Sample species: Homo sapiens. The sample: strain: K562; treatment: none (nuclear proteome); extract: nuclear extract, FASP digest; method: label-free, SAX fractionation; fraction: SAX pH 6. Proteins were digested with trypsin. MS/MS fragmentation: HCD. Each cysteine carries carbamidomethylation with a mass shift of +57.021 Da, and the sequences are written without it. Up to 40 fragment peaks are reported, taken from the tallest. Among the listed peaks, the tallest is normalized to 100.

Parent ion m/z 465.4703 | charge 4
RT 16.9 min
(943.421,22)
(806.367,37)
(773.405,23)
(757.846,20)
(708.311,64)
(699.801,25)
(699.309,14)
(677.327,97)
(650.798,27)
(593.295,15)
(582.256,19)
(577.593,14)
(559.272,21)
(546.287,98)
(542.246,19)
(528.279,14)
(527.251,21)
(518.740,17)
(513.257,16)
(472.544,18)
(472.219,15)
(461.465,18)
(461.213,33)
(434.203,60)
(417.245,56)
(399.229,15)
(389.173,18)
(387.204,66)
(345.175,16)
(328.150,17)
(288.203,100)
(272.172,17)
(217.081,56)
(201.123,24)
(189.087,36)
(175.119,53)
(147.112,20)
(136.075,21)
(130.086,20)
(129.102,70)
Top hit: KSEVN[Deamidated]DKNHEMEEIR
Reliability: 99%
Modifications: deamidation on N5; Formula: C75H123N23O30S; Matched intensity: 75%; Species: Homo sapiens; Measured neutral mass: 1857.852 Da; Order taken from the database: S2-E3, D6-N8
Assignments:
m/z 175.119: y1
m/z 189.087: int(SE-CO)
m/z 217.081: int(SE)
m/z 288.203: y2
m/z 328.150: b3-NH3
m/z 345.175: b3
m/z 399.229: y3-H2O
m/z 417.245: y3
m/z 434.203: y10^3
m/z 461.213: precursor-NH3^4
m/z 461.465: precursor-NH3^4+i
m/z 472.219: y7^2
m/z 472.544: y11^3
m/z 518.740: b9-NH3^2
m/z 527.251: b9^2
m/z 528.279: y4-H2O
m/z 542.246: b5-NH3
m/z 546.287: y4
m/z 559.272: b5
m/z 577.593: y14^3
m/z 650.798: y10^2
m/z 677.327: y5
m/z 699.309: y11-H2O^2
m/z 699.801: y11-NH3^2
m/z 708.311: y11^2
m/z 757.846: y12^2
m/z 806.367: y6
m/z 943.421: y7